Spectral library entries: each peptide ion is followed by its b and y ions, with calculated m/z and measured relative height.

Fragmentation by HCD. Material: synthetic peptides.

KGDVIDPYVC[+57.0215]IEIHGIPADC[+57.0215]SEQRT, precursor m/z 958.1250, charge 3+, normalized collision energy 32
186.124 40 b2
301.151 140 b3
400.219 140 b4
404.225 100 y3
494.261 40 b9++
513.303 160 b5
574.276 70 b10++
628.330 529 b6
685.810 210 y12++
695.340 50 b12++
780.331 200 y6
820.411 130 b14++
848.922 340 b15++
888.446 80 b8
905.464 150 b16++
966.395 50 y8
987.515 130 b9
1063.447 999 y9
1123.022 300 y19++
1147.545 50 b10
1176.531 60 y10
1180.536 50 y20++
1233.553 310 y11
1370.612 160 y12
1389.672 70 b12
1502.756 50 b13

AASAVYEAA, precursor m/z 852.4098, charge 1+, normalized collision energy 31
143.081 120 b2
161.092 84 y2
230.114 265 b3
290.135 120 y3
301.151 951 b4
400.219 999 b5
453.198 120 y4
563.282 229 b6
692.325 120 b7

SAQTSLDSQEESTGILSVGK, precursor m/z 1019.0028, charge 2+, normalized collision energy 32
147.113 160 y1
159.076 260 b2
204.134 839 y2
287.135 400 b3
303.203 390 y3
388.183 300 b4
390.235 999 y4
475.215 100 b5
503.319 879 y5
588.299 60 b6
616.403 100 y6
673.424 440 y7
703.326 90 b7
774.472 370 y8
790.358 40 b8
861.504 579 y9
990.547 390 y10
1047.459 80 b10
1119.589 509 y11
1247.648 250 y12
1334.680 649 y13
1449.707 839 y14
1562.791 350 y15
1649.823 340 y16
1750.870 210 y17

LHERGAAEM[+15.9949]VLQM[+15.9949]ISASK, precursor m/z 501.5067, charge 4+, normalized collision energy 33
147.113 110 y1
234.145 90 y2
251.150 80 b2
297.161 10 b5++
305.182 60 y3
326.670 10 y6++
337.827 50 b9+++
368.198 40 b7++
392.214 190 y4
432.720 370 b8++
500.243 30 b13+++
505.298 120 y5
506.237 999 b9++
536.294 20 b4
555.772 300 b10++
612.314 60 b11++
652.333 110 y6
664.353 30 b6
676.343 40 b12++
735.390 40 b7
780.392 130 y7
864.432 110 b8
893.476 30 y8
1011.468 80 b9
1110.536 30 b10

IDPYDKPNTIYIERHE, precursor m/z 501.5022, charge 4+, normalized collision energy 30
148.060 60 y1
221.114 30 y3++
229.118 500 b2
285.119 40 y2
342.177 60 y5++
423.709 200 y6++
424.551 10 y10+++
441.220 90 y3
467.249 30 y11+++
480.251 40 y7++
505.591 80 y12+++
522.753 10 b9++
530.775 20 y8++
559.946 240 y13+++
570.263 260 y4
587.796 20 y9++
592.297 999 y14+++
630.639 100 y15+++
636.323 230 y10++
683.347 320 y5
700.370 160 y11++
717.369 20 b12++
757.884 210 y12++
829.409 20 b7
839.415 240 y13++
846.410 709 y6
959.495 60 y7
1044.500 10 b9
1060.542 20 y8
1271.638 50 y10

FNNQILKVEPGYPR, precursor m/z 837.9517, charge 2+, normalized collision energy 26
175.119 50 y1
262.119 100 b2
272.172 150 y2
376.162 60 b3
492.257 20 y4
504.220 300 b4
589.309 999 y5
617.304 290 b5
650.375 50 y11++
707.396 340 y12++
718.352 569 y6
730.388 160 b6
764.418 140 y13++
817.420 639 y7
858.483 70 b7
945.515 559 y8
957.552 300 b8
1058.599 839 y9
1086.594 380 b9
1171.683 260 y10
1299.742 50 y11
1403.732 50 b12
1413.785 20 y12

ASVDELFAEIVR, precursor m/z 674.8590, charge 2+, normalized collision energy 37
159.076 220 b2
175.119 310 y1
258.145 20 b3
274.187 110 y2
373.172 90 b4
387.271 230 y3
502.214 30 b5
516.314 180 y4
587.351 529 y5
734.420 999 y6
847.504 509 y7
976.546 320 y8
1091.573 569 y9
1190.642 80 y10

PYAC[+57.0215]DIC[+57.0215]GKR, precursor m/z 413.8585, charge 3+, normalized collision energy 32
175.119 290 y1
260.637 100 y4++
261.123 180 b2
303.214 40 y2
317.179 80 y5++
332.160 150 b3
360.235 420 y3
374.692 20 y6++
454.707 310 y7++
490.226 280 y8++
492.191 90 b4
520.266 999 y4
571.758 110 y9++
607.218 390 b5
633.350 290 y5
748.377 450 y6
908.408 310 y7
979.445 120 y8

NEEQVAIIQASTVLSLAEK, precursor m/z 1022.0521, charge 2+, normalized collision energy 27
147.113 20 y1
244.093 330 b2
276.155 60 y2
347.193 140 y3
373.135 260 b3
460.277 80 y4
501.194 480 b4
547.309 220 y5
600.262 450 b5
660.393 210 y6
671.299 490 b6
759.461 70 y7
784.384 420 b7
860.509 100 y8
897.468 160 b8
947.541 300 y9
1018.578 420 y10
1025.526 40 b9
1096.563 80 b10
1146.636 659 y11
1183.595 10 b11
1259.721 999 y12
1372.805 460 y13
1443.842 699 y14
1542.910 190 y15
1670.969 40 y16
1800.011 20 y17

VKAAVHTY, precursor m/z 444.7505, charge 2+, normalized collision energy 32
182.081 200 y1
228.171 210 b2
283.129 230 y2
303.690 60 b6++
370.245 50 b4
395.216 320 y7++
420.188 559 y3
519.256 130 y4
590.293 150 y5
606.372 110 b6
661.330 999 y6
789.425 130 y7

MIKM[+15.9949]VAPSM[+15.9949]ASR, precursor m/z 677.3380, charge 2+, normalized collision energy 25
175.119 53 y1
245.132 96 b2
373.227 159 b3
520.262 159 b4
555.276 999 y10++
611.818 96 y11++
619.331 255 b5
664.308 468 y6
690.368 213 b6
735.345 372 y7
834.414 319 y8
981.449 372 y9
1109.544 106 y10

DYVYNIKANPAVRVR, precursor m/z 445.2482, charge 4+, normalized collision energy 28
175.119 20 y1
279.098 110 b2
349.227 10 y6++
375.240 10 y10+++
406.248 20 y7++
413.254 140 y11+++
441.767 120 y8++
467.609 719 y12+++
500.632 999 y13+++
505.815 220 y9++
554.986 30 y14+++
562.357 120 y10++
619.378 220 y11++
700.910 50 y12++

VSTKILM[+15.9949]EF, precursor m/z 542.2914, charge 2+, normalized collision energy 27
166.086 999 y1
187.108 220 b2
295.129 30 y2
395.231 50 b7++
416.250 10 b4
442.164 90 y3
459.752 40 b8++
529.334 30 b5
555.248 30 y4
642.419 80 b6
668.332 20 y5
789.454 280 b7
796.427 60 y6
897.475 220 y7
918.496 270 b8
984.507 280 y8

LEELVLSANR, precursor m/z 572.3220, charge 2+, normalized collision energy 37
175.119 150 y1
243.134 879 b2
289.162 40 y2
360.199 110 y3
372.177 529 b3
447.231 490 y4
485.261 90 b4
560.315 999 y5
584.329 10 b5
659.383 739 y6
772.468 410 y7
901.510 639 y8
1030.553 120 y9